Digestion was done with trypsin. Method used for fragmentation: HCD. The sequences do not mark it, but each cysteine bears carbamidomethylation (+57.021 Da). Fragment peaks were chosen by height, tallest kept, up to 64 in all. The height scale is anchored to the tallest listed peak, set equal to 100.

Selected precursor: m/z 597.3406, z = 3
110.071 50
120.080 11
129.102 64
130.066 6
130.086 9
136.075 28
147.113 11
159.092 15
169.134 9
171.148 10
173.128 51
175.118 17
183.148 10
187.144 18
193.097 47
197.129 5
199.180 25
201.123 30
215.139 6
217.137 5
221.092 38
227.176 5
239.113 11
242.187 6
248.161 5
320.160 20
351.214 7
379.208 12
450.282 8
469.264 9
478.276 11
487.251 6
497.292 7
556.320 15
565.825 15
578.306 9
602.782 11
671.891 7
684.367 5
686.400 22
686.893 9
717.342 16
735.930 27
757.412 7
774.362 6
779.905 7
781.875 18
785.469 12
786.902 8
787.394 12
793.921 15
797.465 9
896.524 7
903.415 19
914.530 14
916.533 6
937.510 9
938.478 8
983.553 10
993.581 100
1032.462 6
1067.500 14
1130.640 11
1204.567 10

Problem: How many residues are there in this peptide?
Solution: Number of residues: 17.

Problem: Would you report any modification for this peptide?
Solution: No.

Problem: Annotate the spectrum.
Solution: {"175.12": "y1 +R", "556.32": "y5", "684.37": "y6 +Q", "797.47": "y7 +I", "896.52": "y8 +V", "993.58": "y9 +P", "497.29": "y9 2+", "1130.64": "y10 +H", "565.83": "y10 2+", "686.40": "y13 2+ +GAI", "735.93": "y14 2+ +V", "785.47": "y15 2+ +V", "221.09": "b2 +GY", "320.16": "b3 +V", "193.10": "a2", "169.13": "int. PV-CO", "197.13": "int. PV", "379.21": "int. GAIH", "110.07": "H immonium", "136.08": "Y immonium"}

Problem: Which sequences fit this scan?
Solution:
#1 GYVVGAIHPVIQPVGQR	0.99

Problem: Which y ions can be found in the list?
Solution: y1, y5, y6, y7, y8, y9, y10, y13, y14 and y15.

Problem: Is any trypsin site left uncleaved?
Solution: Zero missed sites.

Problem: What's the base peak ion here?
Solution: The ion y9 accounts for m/z 993.581: the last 9 residues (PVIQPVGQR), charge 1+.